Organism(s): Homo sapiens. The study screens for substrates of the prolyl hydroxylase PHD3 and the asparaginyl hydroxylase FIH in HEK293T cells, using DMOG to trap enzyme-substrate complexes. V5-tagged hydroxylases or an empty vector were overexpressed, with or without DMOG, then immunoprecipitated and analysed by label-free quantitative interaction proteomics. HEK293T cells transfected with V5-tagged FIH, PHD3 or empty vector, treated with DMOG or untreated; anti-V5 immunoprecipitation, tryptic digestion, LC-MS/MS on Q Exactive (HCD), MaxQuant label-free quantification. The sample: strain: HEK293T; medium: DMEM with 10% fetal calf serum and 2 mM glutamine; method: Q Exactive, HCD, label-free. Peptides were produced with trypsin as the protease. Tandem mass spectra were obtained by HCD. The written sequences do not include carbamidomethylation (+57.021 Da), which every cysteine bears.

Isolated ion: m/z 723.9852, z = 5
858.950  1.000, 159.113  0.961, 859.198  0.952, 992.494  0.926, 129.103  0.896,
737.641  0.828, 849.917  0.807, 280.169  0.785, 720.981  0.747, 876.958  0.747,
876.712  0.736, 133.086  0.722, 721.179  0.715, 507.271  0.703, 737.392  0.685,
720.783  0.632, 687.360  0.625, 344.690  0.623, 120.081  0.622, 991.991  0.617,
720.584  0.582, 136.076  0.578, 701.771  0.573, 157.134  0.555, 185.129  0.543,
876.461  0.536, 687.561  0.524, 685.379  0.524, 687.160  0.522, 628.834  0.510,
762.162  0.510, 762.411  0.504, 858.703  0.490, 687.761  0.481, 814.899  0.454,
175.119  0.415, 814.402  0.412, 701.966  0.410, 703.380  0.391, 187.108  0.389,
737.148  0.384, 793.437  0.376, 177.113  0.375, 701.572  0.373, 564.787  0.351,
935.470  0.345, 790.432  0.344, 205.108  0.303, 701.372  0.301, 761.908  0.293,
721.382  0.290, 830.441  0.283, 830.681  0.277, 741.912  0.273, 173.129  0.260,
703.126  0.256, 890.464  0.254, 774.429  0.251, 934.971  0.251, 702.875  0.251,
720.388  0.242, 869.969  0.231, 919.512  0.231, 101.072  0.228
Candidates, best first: {"IANCIVHSTDKGPNSALVQQLIKDLPDEVRER": 0.90}
Modified residues: only the fixed ones
Molecular formula: C154H259N47O51S
Share of listed intensity explained: 39%
Bonds covered: 12 of 31
Source protein: Serine/threonine-protein phosphatase 6 regulatory subunit 3 (PPP6R3, Q5H9R7)
Residues: 464-495
Taxon: Homo sapiens
Order not fixed by the main ion series: N3-L17, L25-D27, V29-E31
Interpreted peaks:
immonium Q: 101.072
a2: 157.134
y1: 175.119
b2: 185.129
y4 2+: 280.169
y5 2+: 344.690
y8 2+: 507.271
y9 2+: 564.787
y10 2+: 628.834
y11 2+: 685.379
y30 5+: 687.160
y30 5+ iso1: 687.360
y30 5+ iso2: 687.561
y30 5+ iso3: 687.761
y31 5+: 701.372
y31 5+ iso1: 701.572
y31 5+ iso2: 701.771
y31 5+ iso3: 701.966
p-H2O 5+: 720.388
p-NH3 5+: 720.584
p-NH3 5+ iso1: 720.783
p-NH3 5+ iso2: 720.981
p-NH3 5+ iso3: 721.179
y12 2+: 741.912
y14 2+: 869.969
y15 2+: 919.512